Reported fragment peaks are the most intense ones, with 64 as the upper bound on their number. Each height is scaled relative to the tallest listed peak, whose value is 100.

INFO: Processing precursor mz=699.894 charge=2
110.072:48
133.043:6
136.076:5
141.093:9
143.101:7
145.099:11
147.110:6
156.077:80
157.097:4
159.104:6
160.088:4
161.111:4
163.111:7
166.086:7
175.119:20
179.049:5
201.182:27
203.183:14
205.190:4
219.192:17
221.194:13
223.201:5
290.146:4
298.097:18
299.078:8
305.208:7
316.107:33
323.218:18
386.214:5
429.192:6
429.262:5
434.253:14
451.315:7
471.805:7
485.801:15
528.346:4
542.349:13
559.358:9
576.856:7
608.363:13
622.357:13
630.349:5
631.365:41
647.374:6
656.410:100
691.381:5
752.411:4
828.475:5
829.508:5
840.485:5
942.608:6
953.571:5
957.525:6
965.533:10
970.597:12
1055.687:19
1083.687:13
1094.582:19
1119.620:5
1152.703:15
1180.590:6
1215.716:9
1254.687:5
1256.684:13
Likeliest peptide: [+304.2054]-EGRPILIC[+57.0215]H
Posterior probability: 99%
Elemental formula: C54[13C]7H103N18[15N]O16S; Theoretical neutral mass: 1397.7756 Da; Intensity explained: 41%; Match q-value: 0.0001; Protein: glutamine--fructose-6-phosphate transaminase (isomerizing) (C7M84_025573, A0A423TXW9); Location: 584-592; Species: Penaeus vannamei; Precursor neutral mass: 1397.773 Da; Peptide ends: one end was not made by the enzyme
Identified fragments:
imm. H 110.072
imm. C(cam) 133.043
y1+ 156.077
y2-H2O+ 298.097
y2+ 316.107
y3+ 429.192
b5++ 429.262
b1+ 434.253
b6++ 485.801
b7++ 542.349
b8++ 622.357
b3-NH3+ 630.349
b3+ 647.374
prec-NH3++ 691.381
y6+ 752.411
b5-NH3+ 840.485
a6+ 942.608
b6-NH3+ 953.571
y8+ 965.533
b6+ 970.597
a7+ 1055.687
b7+ 1083.687

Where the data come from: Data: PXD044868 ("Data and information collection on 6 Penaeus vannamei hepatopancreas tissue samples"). The origin of the sample is Penaeus vannamei. Recorded for this sample: material: hepatopancreas; treatment: white spot syndrome virus infection; time: 12 h post infection. Peptides were produced with trypsin as the protease. Note that the instrument was Q Exactive HF.